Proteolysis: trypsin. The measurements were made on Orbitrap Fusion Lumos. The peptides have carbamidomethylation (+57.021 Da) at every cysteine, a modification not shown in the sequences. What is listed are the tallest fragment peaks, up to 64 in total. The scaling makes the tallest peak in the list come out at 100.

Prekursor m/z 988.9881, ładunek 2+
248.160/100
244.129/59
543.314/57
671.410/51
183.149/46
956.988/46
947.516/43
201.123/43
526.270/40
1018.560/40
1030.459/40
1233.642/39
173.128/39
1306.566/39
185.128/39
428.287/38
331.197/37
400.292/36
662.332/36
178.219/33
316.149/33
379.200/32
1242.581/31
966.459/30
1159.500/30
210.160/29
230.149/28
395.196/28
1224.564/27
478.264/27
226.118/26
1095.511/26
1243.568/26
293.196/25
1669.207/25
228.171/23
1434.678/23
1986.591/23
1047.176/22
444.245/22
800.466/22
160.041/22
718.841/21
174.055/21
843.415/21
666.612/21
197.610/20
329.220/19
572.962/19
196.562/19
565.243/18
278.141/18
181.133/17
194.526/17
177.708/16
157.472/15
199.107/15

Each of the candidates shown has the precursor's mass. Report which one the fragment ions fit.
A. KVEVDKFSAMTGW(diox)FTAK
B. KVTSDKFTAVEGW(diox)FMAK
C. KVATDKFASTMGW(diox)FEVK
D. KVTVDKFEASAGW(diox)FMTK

D
b and y ions with a match: 1 for A, 2 for B, 1 for C and 15 for D.

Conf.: highly likely, 90%
Fragment annotation: 248.160 = y2 | 379.200 = y3 | 526.270 = y4 | 1030.459 = y9 | 1159.500 = y10 | 1306.566 = y11 | 1434.678 = y12 | 228.171 = b2 | 329.220 = b3 | 428.287 = b4 | 543.314 = b5 | 671.410 = b6 | 947.516 = b8 | 1018.560 = b9 | 1233.642 = b12 | 230.149 = y2-H2O | 210.160 = b2-H2O | 800.466 = b7-H2O | 400.292 = a4 | 316.149 = int. TVD | 444.245 = int. TVDK